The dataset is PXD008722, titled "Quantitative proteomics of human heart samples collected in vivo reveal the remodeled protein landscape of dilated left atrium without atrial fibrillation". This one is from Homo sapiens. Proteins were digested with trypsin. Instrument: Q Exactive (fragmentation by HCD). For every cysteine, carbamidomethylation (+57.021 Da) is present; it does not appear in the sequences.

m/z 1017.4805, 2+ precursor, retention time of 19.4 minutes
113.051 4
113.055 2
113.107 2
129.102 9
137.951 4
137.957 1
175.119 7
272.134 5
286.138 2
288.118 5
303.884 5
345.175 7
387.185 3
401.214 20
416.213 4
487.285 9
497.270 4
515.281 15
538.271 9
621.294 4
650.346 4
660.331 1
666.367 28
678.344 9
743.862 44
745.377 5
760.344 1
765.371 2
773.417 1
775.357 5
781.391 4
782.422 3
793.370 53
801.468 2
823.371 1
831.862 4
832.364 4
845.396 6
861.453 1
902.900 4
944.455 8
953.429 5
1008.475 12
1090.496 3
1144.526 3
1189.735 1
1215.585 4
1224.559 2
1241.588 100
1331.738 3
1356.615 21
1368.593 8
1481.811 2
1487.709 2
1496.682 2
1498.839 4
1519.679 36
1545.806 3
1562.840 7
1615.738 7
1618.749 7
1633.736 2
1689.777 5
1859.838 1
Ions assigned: y1 +R = 175.119; y3 +PE = 401.214; y4 +H = 538.271; y5 +K = 666.367; y6 +D = 781.391; y7 +Y = 944.455; y9 +AE = 1144.526; y10 +P = 1241.588; y10++ = 621.294; y11 +D = 1356.615; y12 +Y = 1519.679; y12++ = 760.344; y13 +V = 1618.749; y14 +A = 1689.777; y14++ = 845.396; y15++ +D = 902.900; y16++ +T = 953.429; b3 +KTD = 345.175; b4 +A = 416.213; b5 +V = 515.281; b6 +Y = 678.344; b7 +D = 793.370; b10 +PAE = 1090.496; b12 +YD = 1368.593; b13 +K = 1496.682; b14 +H = 1633.736; b16 +PE = 1859.838; y10-NH3 = 1224.559; b5-H2O = 497.270; b6-H2O = 660.331; b7-H2O = 775.357; b14-H2O = 1615.738; a5 = 487.285; a6 = 650.346; a7 = 765.371; precursor-H2O++ = 1008.475; internal-DAV = 286.138; internal-TDA = 288.118; internal-TDAV = 387.185
Possible peptides:
- KTDAVYDPAEYDKHPER [0.99]
Mods: none; Formula: C89H132N24O31; Calculated mass: 2032.9490 Da; Error: -1.3 ppm; Intensity explained: 77%; Cleavages seen: 14 of 16; Protein's organism: Homo sapiens; Neutral mass: 2032.946 Da